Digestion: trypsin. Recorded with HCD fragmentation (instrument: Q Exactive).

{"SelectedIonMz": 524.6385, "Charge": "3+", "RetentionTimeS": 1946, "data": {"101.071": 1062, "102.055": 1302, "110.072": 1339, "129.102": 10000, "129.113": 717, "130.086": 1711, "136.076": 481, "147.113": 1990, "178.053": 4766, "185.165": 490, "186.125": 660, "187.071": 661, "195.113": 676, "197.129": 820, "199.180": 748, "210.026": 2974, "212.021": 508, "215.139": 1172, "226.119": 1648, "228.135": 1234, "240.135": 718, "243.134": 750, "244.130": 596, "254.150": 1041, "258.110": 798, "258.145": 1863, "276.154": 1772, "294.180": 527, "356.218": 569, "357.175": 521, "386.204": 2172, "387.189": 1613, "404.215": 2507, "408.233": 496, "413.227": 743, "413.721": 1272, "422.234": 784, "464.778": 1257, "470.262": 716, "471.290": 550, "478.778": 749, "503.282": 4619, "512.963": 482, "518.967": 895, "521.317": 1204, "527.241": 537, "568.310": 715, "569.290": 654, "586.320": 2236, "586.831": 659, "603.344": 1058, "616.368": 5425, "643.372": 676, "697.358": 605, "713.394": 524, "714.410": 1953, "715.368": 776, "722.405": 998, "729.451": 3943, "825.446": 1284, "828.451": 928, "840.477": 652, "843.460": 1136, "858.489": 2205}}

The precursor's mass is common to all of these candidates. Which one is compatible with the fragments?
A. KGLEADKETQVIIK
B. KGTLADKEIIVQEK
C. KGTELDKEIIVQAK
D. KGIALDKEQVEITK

Answer: B, KGTLADKEIIVQEK. In terms of matched b and y ions, the counts are 4 for A, 18 for B, 5 for C and 4 for D.

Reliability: 99%
Ion assignments: y1-H2O at 129.102, y5 at 616.368, y4 at 503.282, y6 at 729.451, y3 at 404.215, b6 at 586.320, y7 at 858.489, y3-H2O at 386.204, y1 at 147.113, b7 at 714.410, y2-H2O at 258.145, y2 at 276.154, y1-NH3 at 130.086, y3-NH3 at 387.189, imm. E at 102.055, b8-H2O at 825.446, b8-NH3(2+) at 413.721, int. VQ at 228.135, int. TL at 215.139, b8 at 843.460, imm. Q at 101.071, y13(2+) at 722.405, parent-NH3(3+) at 518.967, int. TL-H2O at 197.129, int. QE at 258.110, b8(2+) at 422.234, int. EI at 243.134, b9(2+) at 478.778, b8-H2O(2+) at 413.227, b9-NH3(2+) at 470.262, b6-H2O at 568.310, y11(2+) at 643.372, int. AD at 187.071, b2 at 186.125, y10(2+) at 586.831, b6-NH3 at 569.290, y7-H2O at 840.477, int. DK at 244.130, y6-H2O(2+) at 356.218, b5 at 471.290, b13(2+) at 713.394, int. VQE at 357.175